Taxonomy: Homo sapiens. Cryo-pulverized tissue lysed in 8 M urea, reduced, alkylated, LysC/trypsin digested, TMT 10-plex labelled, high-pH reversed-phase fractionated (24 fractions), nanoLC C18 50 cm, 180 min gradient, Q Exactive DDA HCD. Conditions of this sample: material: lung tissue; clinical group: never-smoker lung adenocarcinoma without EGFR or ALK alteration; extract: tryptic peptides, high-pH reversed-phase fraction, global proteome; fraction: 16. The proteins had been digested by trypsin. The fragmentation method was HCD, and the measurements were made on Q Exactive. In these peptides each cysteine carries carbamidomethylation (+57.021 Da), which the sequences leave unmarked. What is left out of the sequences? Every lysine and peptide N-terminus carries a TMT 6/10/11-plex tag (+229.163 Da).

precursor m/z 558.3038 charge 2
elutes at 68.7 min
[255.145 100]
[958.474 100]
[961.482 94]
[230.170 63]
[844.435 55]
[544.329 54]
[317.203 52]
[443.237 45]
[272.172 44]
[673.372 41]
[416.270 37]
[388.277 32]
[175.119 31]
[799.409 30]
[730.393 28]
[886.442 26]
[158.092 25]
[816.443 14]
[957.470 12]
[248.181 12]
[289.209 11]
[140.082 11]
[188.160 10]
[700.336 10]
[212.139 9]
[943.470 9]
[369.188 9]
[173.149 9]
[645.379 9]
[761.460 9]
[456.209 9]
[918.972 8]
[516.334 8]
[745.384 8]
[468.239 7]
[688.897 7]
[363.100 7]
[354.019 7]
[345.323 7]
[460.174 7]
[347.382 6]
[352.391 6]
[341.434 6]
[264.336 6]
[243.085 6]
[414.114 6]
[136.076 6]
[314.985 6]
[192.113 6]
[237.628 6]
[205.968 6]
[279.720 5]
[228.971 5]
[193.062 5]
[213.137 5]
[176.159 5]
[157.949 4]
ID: SVQEGNPR
Confidence in the match: 99%
Other contenders: none found
Modifications: only the fixed ones
Theoretical neutral mass: 1114.5934 Da
Precursor error: -0.3 ppm
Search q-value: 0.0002
Protein: Transmembrane channel-like protein 5 (TMC5, Q6UXY8)
Neutral mass: 1114.593 Da
Ion assignments:
- 255.145: y2-NH3+
- 230.170: intact tag
- 844.435: b6+
- 544.329: b3+
- 317.203: b1+
- 443.237: y4+
- 272.172: y2+
- 673.372: b4+
- 416.270: b2+
- 388.277: a2+
- 175.119: y1+
- 799.409: y7+
- 730.393: b5+
- 158.092: y1-NH3+
- 816.443: a6+
- 289.209: a1+
- 700.336: y6+
- 369.188: y3-NH3+
- 645.379: a4+
- 516.334: a3+